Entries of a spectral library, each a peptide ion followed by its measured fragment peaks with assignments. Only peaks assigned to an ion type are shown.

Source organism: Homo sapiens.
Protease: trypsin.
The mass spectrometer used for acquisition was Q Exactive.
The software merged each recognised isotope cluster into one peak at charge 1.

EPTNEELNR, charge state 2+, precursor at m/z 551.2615
> 175.118 0.30 y1+
> 209.091 0.30 b2-H2O+
> 289.161 0.36 y2+
> 402.246 0.39 y3+
> 531.289 1.00 y4+
> 642.333 0.26 y5-H2O+
> 660.333 0.37 y5+
> 774.378 0.29 y6+
> 875.426 0.48 y7+
Certainty: 99%

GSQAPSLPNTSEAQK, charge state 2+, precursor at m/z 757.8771
> 147.111 0.02 y1+
> 167.080 0.01 int(PS-H2O)
> 185.091 0.02 int(PS)
> 200.102 0.02 int(QA)
> 255.107 0.09 b3-H2O+
> 258.143 0.01 y2-NH3+
> 273.117 0.19 b3+
> 280.164 0.01 int(PSL-H2O)
> 298.177 0.01 int(PSL)
> 313.150 0.01 int(PNT)
> 316.159 0.02 a4+
> 326.143 0.02 b4-H2O+
> 327.125 0.01 b4-NH3+
> 344.155 0.13 b4+
> 494.258 0.02 y9++
> 510.233 0.01 b6-H2O+
> 562.284 0.02 y5+
> 600.262 0.02 int(PNTSEA)
> 613.331 0.01 a7+
> 623.314 0.04 b7-H2O+
> 641.330 0.02 b7+
> 663.331 0.01 y6+
> 677.325 0.01 y13-NH3++
> 749.366 0.02 prec-NH3++
> 874.421 0.46 y8+
> 987.510 0.06 y9+
> 1074.544 0.06 y10+
> 1153.582 0.02 y11-H2O+
> 1171.591 1.00 y11+
> 1242.630 0.05 y12+
Certainty: 99%

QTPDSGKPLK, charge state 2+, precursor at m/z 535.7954
> 147.113 0.11 y1+
> 202.118 0.10 a2+
> 212.103 0.12 b2-H2O+
> 213.086 0.13 b2-NH3+
> 230.113 0.11 b2+
> 273.155 0.01 int(SGK)
> 300.118 0.02 int(PDS)
> 357.141 0.01 int(PDSG)
> 357.248 0.15 y3+
> 412.237 0.02 y8-H2O++
> 485.234 0.11 int(PDSGK)
> 542.367 0.04 y5+
> 629.398 0.19 y6+
> 696.333 0.02 b7-H2O+
> 744.428 0.11 y7+
> 823.474 0.02 y8-H2O+
> 841.477 1.00 y8+
> 942.535 0.03 y9+
Certainty: 99%

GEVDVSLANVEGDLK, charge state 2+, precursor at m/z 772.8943
> 147.112 0.04 y1+
> 157.133 0.02 int(LA-CO)
> 159.075 0.11 a2+
> 159.111 0.01 int(VS-CO)
> 169.096 0.01 int(VS-H2O)
> 173.127 0.02 int(SL-CO)
> 183.113 0.01 int(SL-H2O)
> 185.128 0.01 int(LA)
> 186.087 0.01 int(AN)
> 187.071 0.33 b2+
> 187.107 0.09 int(VS)
> 201.122 0.06 int(SL)
> 211.106 0.01 int(EV-H2O)
> 214.118 0.01 int(NV)
> 215.102 0.09 int(VD)
> 229.118 0.02 int(EV)
> 258.145 0.02 a3+
> 260.196 0.08 y2+
> 284.123 0.01 int(DVS-H2O)
> 286.138 0.13 b3+
> 302.097 0.04 int(EGD)
> 302.131 0.01 int(DVS)
> 314.171 0.02 int(VDV)
> 344.144 0.02 int(EVD)
> 373.169 0.04 a4+
> 375.224 0.01 y3+
> 383.155 0.04 b4-H2O+
> 401.164 0.29 b4+
> 432.244 0.13 y4+
> 472.241 0.07 a5+
> 482.224 0.01 b5-H2O+
> 500.232 0.07 b5+
> 543.279 0.01 y5-H2O+
> 561.285 0.17 y5+
> 587.266 0.02 b6+
> 660.355 0.06 y6+
> 700.353 0.01 b7+
> 845.434 0.55 y8+
> 958.519 0.28 y9+
> 984.506 0.02 b10+
> 1027.542 0.02 y10-H2O+
> 1028.528 0.02 y10-NH3+
> 1045.547 1.00 y10+
> 1144.618 0.23 y11+
> 1259.648 0.30 y12+
> 1358.714 0.02 y13+
Certainty: 99%

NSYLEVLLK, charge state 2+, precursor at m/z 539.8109
> 147.112 0.19 y1+
> 174.086 0.29 a2+
> 184.070 0.03 b2-H2O+
> 185.054 0.02 b2-NH3+
> 201.122 0.06 int(EV-CO)
> 202.081 0.28 b2+
> 213.158 0.02 int(VL)
> 215.138 0.05 int(LE-CO)
> 223.106 0.16 int(SY-CO)
> 229.118 0.03 int(EV)
> 233.092 0.01 int(SY-H2O)
> 242.185 0.02 y2-H2O+
> 243.133 0.10 int(LE)
> 249.158 0.07 int(YL-CO)
> 251.101 0.03 int(SY)
> 260.196 0.25 y2+
> 277.154 0.03 int(YL)
> 342.200 0.19 int(LEV)
> 347.133 0.13 b3-H2O+
> 348.119 0.08 b3-NH3+
> 365.143 0.24 b3+
> 373.280 0.19 y3+
> 406.198 0.08 int(YLE)
> 455.284 0.11 int(LEVL)
> 472.348 0.21 y4+
> 505.265 0.07 int(YLEV)
> 583.380 0.06 y5-H2O+
> 601.388 0.55 y5+
> 714.473 1.00 y6+
> 877.535 0.60 y7+
Certainty: 99%